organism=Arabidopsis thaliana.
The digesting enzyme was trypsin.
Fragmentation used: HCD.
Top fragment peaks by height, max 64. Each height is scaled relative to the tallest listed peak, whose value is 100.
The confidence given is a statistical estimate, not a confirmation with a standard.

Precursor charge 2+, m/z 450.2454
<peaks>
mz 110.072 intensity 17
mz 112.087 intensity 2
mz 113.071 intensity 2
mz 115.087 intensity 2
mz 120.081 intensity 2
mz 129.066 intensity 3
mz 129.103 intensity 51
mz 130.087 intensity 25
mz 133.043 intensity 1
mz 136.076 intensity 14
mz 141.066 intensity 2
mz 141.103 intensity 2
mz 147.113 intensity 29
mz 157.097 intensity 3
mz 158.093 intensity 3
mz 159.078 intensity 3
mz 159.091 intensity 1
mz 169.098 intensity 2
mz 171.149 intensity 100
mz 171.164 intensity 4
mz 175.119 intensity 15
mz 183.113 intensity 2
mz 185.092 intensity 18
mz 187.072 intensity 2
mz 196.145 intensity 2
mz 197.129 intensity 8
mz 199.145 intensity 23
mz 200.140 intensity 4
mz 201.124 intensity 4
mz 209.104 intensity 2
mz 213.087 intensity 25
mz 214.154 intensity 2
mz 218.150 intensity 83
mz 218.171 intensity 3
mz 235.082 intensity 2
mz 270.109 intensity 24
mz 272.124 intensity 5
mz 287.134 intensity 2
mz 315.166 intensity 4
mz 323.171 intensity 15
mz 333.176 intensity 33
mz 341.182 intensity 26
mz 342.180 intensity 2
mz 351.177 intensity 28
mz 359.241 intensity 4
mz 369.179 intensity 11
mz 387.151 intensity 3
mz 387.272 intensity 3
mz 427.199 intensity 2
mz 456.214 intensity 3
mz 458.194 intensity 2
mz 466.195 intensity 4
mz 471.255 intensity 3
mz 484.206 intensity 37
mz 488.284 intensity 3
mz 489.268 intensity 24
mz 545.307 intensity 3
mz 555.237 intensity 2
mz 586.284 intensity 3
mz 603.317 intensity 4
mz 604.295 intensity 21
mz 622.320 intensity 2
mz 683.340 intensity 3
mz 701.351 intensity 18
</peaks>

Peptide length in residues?
It has 9 residues.

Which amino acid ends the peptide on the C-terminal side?
K = lysine.

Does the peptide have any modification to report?
Yep: deamidation on N7.

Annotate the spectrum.
mz,ion
147.113,y1
218.150,y2
333.176,y3
489.268,y5
604.295,y6
701.351,y7
351.177,y7^2
199.145,b2
129.103,y1-18
130.087,y1-17
200.140,y2-18
201.124,y2-17
315.166,y3-18
586.284,y6-18
683.340,y7-18
171.149,a2
157.097,internal GV
159.078,internal N[Deamidated]A-28
185.092,internal PD-28
187.072,internal N[Deamidated]A
197.129,internal VP
213.087,internal PD
270.109,internal PDG
272.124,internal DGV
369.179,internal VPDG
387.151,internal DGVN[Deamidated]
484.206,internal PDGVN[Deamidated]

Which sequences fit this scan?
VVPDGVN[Deamidated]AK
Confidence: 0.99
Other contenders: -

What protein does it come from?
Large ribosomal subunit protein uL16z (RPL10A, Q93VT9), residues 190 to 198; it is shared, with other genes numbering 1.

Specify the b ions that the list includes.
b2.

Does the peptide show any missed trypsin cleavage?
No missed cleavages.

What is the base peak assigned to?
m/z 171.149 is assigned as a2, that is, the first 2 residues (VV), charge 1+, minus CO.